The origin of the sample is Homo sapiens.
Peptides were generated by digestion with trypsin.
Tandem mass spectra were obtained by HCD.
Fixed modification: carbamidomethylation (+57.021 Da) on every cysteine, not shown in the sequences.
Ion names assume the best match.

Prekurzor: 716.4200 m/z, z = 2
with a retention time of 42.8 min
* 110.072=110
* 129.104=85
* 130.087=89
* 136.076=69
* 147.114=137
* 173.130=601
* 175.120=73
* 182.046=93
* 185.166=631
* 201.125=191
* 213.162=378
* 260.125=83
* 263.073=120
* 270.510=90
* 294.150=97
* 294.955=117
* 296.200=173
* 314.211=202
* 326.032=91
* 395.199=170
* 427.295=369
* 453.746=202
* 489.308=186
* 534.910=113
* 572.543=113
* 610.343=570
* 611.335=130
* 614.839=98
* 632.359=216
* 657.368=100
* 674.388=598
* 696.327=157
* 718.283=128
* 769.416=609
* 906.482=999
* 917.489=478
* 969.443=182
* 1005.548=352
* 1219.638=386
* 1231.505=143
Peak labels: 110.072 is imm(H); 173.130 is internal-VT-CO; 175.120 is y1; 185.166 is a2; 201.125 is internal-VT; 213.162 is b2; 296.200 is b3-H2O; 314.211 is b3; 427.295 is b4; 453.746 is y8++; 610.343 is y11++; 632.359 is y6; 769.416 is y7; 906.482 is y8; 1005.548 is y9
Proposed peptides: {"LVTLVHHMGGVIR": "99%"}
Modifications: none
Monoisotopic mass: 1430.8180 Da
From protein: Protein ECT2 (ECT2, Q9H8V3)
Protein's organism: Homo sapiens
Order taken from the database: L1-V2, M8-I12